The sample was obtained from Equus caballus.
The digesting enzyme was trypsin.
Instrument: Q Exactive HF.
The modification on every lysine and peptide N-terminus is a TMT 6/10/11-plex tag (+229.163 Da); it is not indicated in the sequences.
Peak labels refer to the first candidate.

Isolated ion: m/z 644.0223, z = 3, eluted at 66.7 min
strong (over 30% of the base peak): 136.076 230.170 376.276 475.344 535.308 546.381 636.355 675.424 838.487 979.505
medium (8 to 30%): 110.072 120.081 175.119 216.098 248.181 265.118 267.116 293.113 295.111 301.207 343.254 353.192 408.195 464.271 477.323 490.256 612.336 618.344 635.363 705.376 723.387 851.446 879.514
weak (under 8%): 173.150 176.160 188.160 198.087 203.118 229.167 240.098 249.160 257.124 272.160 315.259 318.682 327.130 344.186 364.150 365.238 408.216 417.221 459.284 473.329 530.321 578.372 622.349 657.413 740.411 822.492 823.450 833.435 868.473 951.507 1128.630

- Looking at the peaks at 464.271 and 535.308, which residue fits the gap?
  The observed gap, 71.037, agrees with the residue mass of alanine (A), 71.037.

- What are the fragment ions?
  376.276,y1 +K
475.344,y2 +V
546.381,y3 +A
675.424,y4 +E
838.487,y5 +Y
301.207,b1 +A
464.271,b2 +Y
535.308,b3 +A
636.355,b4 +T
723.387,b5 +S
851.446,b6 +Q
979.505,b7 +Q
657.413,y4-H2O
618.344,b4-H2O
705.376,b5-H2O
833.435,b6-H2O
823.450,a6
951.507,a7
198.087,int(SQ-H2O)
216.098,int(SQ)
257.124,int(QQ)
265.118,int(YE-CO)
293.113,int(YE)
364.150,int(YEA)
136.076,imm Y
230.170,cleaved tag

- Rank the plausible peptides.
  AYATSQQIYEAVK
How sure: 99%

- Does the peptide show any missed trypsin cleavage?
  No, none.

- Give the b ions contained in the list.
  b1, b2, b3, b4, b5, b6 and b7.